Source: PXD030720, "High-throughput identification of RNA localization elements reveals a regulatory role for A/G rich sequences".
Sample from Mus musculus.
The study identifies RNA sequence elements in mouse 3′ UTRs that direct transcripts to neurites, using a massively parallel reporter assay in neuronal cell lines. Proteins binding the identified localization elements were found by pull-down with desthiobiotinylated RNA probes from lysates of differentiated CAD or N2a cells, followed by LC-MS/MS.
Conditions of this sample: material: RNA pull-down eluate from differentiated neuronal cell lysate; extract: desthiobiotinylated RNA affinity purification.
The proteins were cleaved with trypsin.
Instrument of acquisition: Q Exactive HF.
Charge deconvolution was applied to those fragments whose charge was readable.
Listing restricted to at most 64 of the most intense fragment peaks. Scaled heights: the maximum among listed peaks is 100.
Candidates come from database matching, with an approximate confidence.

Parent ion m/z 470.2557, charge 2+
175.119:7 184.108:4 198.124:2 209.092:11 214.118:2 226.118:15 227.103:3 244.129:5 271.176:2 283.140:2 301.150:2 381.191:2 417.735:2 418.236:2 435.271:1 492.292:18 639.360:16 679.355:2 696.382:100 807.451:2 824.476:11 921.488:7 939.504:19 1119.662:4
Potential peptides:
* DKGFGFIR (prob. 0.99)
Elemental formula: C44H66N12O11 | Error: -0.6 ppm | Matched intensity: 85% | Bond coverage: 6 of 7 | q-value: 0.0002 | Source protein: Non-POU domain-containing octamer-binding protein (Nono, Q99K48) | Taxon: Mus musculus | Neutral mass: 938.497 Da | Order not shown by the fragments: F6-I7
Matched peaks:
ion	m/z
y1	175.119
b2-H2O	226.118
b2-NH3	227.103
b2	244.129
y2-NH3	271.176
b3-H2O	283.140
b3	301.150
y3	435.271
y4	492.292
y5	639.360
y6-NH3	679.355
y6	696.382
y7-NH3	807.451
y7	824.476
precursor	939.504